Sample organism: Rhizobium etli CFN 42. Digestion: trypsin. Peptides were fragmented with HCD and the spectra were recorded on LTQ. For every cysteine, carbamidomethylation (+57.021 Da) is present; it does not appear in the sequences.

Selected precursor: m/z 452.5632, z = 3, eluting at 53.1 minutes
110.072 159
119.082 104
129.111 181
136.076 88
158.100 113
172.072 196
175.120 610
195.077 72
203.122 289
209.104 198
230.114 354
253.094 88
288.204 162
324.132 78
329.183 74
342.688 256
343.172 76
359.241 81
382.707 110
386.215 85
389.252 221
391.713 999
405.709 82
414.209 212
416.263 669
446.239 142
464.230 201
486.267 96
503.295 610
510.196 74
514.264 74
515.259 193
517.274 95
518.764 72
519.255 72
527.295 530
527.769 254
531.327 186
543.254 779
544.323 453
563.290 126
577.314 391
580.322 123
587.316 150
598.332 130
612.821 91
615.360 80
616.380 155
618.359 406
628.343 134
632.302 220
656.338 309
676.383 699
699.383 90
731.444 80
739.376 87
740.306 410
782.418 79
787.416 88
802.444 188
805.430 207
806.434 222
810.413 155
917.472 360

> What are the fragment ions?
110.072  H immonium
175.120  y1
203.122  a2
288.204  y2
324.132  int(AHN[Deamidated])
329.183  int(INT)
389.252  y3
486.267  y4-NH3
503.295  y4
518.764  y9-H2O^2+
519.255  y9-NH3^2+
527.769  y9^2+
563.290  y10^2+
612.821  y11^2+
616.380  y5
740.306  b7
802.444  y7
917.472  y8

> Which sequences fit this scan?
MVAHN[Deamidated]GEINTLR, probability 0.99